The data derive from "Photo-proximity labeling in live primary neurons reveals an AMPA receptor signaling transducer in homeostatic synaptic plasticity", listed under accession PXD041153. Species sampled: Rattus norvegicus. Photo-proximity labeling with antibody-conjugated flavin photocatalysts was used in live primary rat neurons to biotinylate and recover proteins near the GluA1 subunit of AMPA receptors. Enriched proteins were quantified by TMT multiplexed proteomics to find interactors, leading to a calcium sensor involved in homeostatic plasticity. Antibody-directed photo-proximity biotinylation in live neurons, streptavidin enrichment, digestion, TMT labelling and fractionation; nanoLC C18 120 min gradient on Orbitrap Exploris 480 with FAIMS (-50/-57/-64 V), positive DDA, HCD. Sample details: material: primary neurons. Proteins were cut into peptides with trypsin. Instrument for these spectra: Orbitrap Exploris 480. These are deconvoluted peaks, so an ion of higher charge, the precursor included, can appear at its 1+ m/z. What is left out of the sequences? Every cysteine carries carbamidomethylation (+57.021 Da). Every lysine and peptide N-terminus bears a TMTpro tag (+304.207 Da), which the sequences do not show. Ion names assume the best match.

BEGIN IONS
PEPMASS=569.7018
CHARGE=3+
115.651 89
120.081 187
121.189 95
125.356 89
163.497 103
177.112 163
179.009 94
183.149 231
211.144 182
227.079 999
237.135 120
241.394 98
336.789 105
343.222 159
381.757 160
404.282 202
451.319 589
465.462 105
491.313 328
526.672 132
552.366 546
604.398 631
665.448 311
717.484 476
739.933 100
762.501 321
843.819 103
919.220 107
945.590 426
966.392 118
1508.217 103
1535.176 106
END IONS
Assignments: 604.398 [b3+], 451.319 [y1+], 552.366 [y2+], 717.484 [b4+], 945.590 [b6+], 491.313 [b2+], 762.501 [y4+], 665.448 [y3+], 183.149 [PL-CO internal], 404.282 [b1+], 211.144 [PL internal], 381.757 [y4++]
Peptide call: VSIILDPLTK
Confidence: 0.99
PTMs: only the fixed ones
Bond coverage: 8 of 9
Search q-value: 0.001
Order not shown by the fragments: L5-D6